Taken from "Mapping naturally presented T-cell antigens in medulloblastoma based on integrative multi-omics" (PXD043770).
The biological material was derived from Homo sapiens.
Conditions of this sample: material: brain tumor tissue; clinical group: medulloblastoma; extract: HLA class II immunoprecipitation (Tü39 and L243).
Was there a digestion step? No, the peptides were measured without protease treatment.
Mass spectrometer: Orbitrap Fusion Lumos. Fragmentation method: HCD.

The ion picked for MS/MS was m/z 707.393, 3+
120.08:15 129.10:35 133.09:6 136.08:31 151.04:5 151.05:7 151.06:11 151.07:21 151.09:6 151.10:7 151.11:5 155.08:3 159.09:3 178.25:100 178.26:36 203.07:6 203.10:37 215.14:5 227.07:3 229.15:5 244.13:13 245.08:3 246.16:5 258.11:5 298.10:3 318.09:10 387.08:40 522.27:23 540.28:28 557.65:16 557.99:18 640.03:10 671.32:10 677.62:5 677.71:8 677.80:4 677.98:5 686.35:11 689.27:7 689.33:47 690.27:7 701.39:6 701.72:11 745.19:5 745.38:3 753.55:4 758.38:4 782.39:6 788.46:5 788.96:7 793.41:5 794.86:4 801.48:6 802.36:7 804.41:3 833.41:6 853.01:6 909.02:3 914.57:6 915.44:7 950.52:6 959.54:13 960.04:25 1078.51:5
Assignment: SDDVKEQIYKLAKKGLTPS 99%
Matched intensity: 25%
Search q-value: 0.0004
Organism: Homo sapiens
Measured neutral mass: 2119.157 Da
Order taken from the database: S1-D2, V4-K5, E6-Q7, A12-L16, P18-S19
Assignments:
120.08 15 ?
129.10 35 ?
133.09 6 ?
136.08 31 imm Y
151.04 5 ?
151.05 7 ?
151.06 11 ?
151.07 21 ?
151.09 6 ?
151.10 7 ?
151.11 5 ?
155.08 3 ?
159.09 3 ?
178.25 100 ?
178.26 36 ?
203.07 6 b2
203.10 37 y2
215.14 5 ?
227.07 3 ?
229.15 5 ?
244.13 13 ?
245.08 3 ?
246.16 5 ?
258.11 5 ?
298.10 3 ?
318.09 10 b3
387.08 40 ?
522.27 23 ?
540.28 28 ?
557.65 16 ?
557.99 18 ?
640.03 10 ?
671.32 10 ?
677.62 5 ?
677.71 8 ?
677.80 4 ?
677.98 5 ?
686.35 11 ?
689.27 7 ?
689.33 47 ?
690.27 7 ?
701.39 6 p-H2O+++
701.72 11 p-NH3+++
745.19 5 ?
745.38 3 ?
753.55 4 ?
758.38 4 ?
782.39 6 ?
788.46 5 y14++
788.96 7 y14++ 13C
793.41 5 ?
794.86 4 ?
801.48 6 y8
802.36 7 b7
804.41 3 ?
833.41 6 ?
853.01 6 ?
909.02 3 b16++
914.57 6 y9
915.44 7 b8
950.52 6 b17-H2O++
959.54 13 b17++
960.04 25 b17++ 13C
1078.51 5 b9